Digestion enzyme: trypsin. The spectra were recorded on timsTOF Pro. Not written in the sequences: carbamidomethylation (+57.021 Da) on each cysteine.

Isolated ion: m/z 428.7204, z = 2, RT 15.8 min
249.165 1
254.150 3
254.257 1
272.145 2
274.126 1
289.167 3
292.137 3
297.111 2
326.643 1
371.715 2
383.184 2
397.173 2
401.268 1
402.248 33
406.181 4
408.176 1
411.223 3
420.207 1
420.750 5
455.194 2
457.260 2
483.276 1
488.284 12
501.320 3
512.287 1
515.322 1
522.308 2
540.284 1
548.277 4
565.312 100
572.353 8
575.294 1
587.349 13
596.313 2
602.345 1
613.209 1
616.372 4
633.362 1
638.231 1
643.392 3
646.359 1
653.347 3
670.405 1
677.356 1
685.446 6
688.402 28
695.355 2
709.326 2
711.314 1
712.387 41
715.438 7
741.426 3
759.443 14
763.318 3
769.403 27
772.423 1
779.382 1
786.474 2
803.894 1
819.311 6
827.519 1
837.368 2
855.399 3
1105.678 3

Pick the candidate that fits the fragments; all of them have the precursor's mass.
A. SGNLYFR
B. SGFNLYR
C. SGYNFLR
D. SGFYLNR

Pick D, SGFYLNR. b and y ions that find a matching peak: 2 for A, 3 for B, 2 for C and 6 for D.

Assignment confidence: confident
Identified fragments:
565.312 y4
712.387 y5
402.248 y3
769.403 y6
289.167 y2
455.194 b4
695.355 y5-NH3
420.207 prec-NH3 2+